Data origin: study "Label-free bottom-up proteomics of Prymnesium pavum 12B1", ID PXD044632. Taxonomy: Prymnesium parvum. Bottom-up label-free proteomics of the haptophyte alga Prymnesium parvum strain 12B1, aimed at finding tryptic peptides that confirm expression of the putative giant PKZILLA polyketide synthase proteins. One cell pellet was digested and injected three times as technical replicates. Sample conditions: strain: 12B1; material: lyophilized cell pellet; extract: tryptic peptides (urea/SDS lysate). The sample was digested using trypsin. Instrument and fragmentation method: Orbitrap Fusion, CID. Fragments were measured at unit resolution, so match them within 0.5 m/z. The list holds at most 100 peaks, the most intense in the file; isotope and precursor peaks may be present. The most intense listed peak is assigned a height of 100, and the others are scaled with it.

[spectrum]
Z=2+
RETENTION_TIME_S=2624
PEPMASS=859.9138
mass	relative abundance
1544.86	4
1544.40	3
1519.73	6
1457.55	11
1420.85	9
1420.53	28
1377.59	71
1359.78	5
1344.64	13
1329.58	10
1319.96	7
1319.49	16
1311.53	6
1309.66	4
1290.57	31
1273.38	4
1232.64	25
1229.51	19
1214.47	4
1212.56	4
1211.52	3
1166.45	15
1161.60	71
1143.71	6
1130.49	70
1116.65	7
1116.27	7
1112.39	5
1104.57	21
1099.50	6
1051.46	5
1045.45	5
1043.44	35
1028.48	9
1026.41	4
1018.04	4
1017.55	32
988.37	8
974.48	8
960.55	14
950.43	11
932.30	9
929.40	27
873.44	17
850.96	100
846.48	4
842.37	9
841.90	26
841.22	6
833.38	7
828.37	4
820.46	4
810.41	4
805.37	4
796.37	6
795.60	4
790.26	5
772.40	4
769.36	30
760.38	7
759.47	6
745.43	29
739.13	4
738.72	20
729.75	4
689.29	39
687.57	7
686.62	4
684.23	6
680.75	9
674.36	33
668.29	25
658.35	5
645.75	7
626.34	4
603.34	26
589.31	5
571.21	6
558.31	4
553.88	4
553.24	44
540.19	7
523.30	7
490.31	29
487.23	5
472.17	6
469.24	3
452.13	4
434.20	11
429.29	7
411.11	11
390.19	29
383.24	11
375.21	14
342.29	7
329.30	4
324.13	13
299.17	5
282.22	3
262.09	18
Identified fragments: 375.21 y3; 490.31 y4; 603.34 y5; 674.36 y6; 745.43 y7; 873.44 y8; 960.55 y9; 1017.55 y10; 1104.57 y11; 553.24 y11(2+); 1161.60 y12; 1232.64 y13; 1420.85 y15; 1519.73 y16; 760.38 y16(2+); 299.17 b3; 487.23 b5; 558.31 b6; 759.47 b9; 846.48 b10; 974.48 b11; 1045.45 b12; 1116.65 b13; 1229.51 b14; 1344.64 b15; 1544.86 b17; 282.22 b3-17; 383.24 b4-17; 469.24 b5-18; 828.37 b10-18; 1028.48 b12-17; 1099.50 b13-17; 1212.56 b14-17; 850.96 parent-18(2+)
ID: QAVTSAGSGSQAALDAER
Confidence: 0.99
PTMs: none
Molecular formula: C68H115N23O29
Mass error: -5.8 ppm
Intensity explained: 43%
Cleavages seen: 14 of 17
Protein: Thioredoxin domain-containing protein (AB1Y20_015112, A0AB34JXH3)
Position in protein: 549-566
Residues the ladder does not order: Q1-A2, T4-S5, A16-E17